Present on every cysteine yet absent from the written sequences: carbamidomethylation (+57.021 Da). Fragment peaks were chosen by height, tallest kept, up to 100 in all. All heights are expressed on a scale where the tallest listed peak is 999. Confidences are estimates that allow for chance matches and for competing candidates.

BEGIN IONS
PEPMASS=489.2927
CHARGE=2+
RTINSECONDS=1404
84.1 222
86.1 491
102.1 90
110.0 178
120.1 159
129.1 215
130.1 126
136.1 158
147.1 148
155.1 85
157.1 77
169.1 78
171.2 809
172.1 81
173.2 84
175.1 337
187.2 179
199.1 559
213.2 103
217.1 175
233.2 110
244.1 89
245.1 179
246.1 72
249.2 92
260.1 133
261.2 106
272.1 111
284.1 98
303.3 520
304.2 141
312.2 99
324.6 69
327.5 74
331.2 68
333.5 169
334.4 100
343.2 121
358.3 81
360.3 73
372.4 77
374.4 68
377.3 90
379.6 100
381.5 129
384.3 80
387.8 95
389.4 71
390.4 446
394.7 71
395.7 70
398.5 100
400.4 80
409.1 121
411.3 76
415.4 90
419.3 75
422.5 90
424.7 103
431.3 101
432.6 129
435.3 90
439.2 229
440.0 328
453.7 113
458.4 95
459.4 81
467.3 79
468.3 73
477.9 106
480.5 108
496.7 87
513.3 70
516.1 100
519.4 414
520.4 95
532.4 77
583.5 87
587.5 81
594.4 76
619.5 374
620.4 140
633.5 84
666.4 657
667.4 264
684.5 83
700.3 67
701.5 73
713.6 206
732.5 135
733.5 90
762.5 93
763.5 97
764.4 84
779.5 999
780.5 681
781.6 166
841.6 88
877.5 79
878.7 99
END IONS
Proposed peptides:
* VVLFTDKR, 0.98
Calculated monoisotopic mass: 976.5706 Da; Precursor error: +0.3 ppm; Matched intensity: 41%; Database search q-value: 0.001; Residues the ladder does not order: T5-D6
Peak labels: imm(L/I) at 86.1, imm(F) at 120.1, y1-H2O at 157.1, a2 at 171.2, y1 at 175.1, b2 at 199.1, y2 at 303.3, b3 at 312.2, y6++ at 390.4, y7++ at 440.0, precursor-H2O++ at 480.5, y4 at 519.4, y4 isotope at 520.4, a5 at 532.4, y5 at 666.4, y5 isotope at 667.4, y6 at 779.5, y7 at 878.7

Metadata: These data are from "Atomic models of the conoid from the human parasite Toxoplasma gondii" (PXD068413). Sample organism: Toxoplasma gondii. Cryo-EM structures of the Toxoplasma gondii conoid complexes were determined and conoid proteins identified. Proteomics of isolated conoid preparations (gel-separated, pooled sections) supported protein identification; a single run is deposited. Digested with trypsin. The instrument in this experiment was Orbitrap Eclipse. MS2 resolution: low (0.5 m/z tolerance).